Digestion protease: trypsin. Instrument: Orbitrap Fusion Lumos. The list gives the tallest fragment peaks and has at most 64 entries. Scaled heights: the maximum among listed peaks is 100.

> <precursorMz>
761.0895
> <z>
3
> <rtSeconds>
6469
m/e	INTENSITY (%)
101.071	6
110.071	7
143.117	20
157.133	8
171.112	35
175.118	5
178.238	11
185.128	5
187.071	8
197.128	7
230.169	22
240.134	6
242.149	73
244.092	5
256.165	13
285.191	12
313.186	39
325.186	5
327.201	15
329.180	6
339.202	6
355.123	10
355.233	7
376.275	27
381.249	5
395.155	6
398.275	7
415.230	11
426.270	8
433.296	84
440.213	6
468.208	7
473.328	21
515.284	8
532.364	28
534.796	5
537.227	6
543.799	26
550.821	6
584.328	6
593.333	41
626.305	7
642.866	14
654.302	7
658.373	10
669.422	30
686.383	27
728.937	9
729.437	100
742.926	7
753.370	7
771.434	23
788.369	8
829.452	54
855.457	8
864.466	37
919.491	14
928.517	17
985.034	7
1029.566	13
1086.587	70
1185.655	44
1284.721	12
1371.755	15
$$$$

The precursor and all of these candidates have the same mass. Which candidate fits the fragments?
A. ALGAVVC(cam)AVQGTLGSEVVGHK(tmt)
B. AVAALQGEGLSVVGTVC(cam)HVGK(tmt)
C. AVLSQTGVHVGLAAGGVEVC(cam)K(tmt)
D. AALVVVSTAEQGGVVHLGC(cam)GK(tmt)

B
A count of matched b and y ions gives 6 for A, 25 for B, 2 for C and 5 for D.

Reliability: 99%
Interpreted peaks: 101.071 (imm Q), 110.071 (imm H), 143.117 (a2), 157.133 (int. AL-CO), 171.112 (b2), 185.128 (int. AL), 187.071 (int. GE), 230.169 (cleaved tag), 242.149 (b3), 244.092 (int. GEG), 256.165 (int. AAL), 285.191 (a4), 313.186 (b4), 355.233 (int. VAAL), 376.275 (y1), 398.275 (a5), 415.230 (y5^2), 426.270 (b5), 433.296 (y2), 515.284 (y7^2), 532.364 (y3), 534.796 (y8-H2O^2), 543.799 (y8^2), 584.328 (y9-H2O^2), 593.333 (y9^2), 642.866 (y10^2), 669.422 (y4), 686.383 (y11^2), 742.926 (y12^2), 771.434 (y13^2), 829.452 (y5), 855.457 (y15-H2O^2), 864.466 (y15^2), 919.491 (y16-H2O^2), 928.517 (y6), 985.034 (y17^2), 1029.566 (y7), 1086.587 (y8), 1185.655 (y9), 1284.721 (y10), 1371.755 (y11)